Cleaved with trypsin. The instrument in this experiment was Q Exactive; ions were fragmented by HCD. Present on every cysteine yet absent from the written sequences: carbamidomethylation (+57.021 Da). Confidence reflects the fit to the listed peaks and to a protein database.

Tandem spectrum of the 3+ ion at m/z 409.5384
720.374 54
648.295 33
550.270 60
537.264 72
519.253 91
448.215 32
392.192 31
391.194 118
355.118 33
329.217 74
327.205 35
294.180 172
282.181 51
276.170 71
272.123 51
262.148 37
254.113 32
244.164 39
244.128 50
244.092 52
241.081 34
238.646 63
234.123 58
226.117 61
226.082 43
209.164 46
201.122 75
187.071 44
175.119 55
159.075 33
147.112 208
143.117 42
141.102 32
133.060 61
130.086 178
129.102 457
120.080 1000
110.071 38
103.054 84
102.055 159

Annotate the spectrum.
102.055 imm E, 120.080 imm F, 129.102 y1-18, 130.086 y1-17, 147.112 y1, 159.075 int GE-28, 187.071 int GE, 226.082 int EN-18, 244.092 int EN, 244.128 b4-17^2, 276.170 b2, 294.180 y2, 391.194 b3, 519.253 y4-18, 537.264 y4, 648.295 y5-18

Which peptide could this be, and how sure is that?
FKDLGEENFK
Match confidence: 0.99

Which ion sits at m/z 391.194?
The annotation at m/z 391.194 is b3, which stands for the first 3 residues (FKD), charge 1+.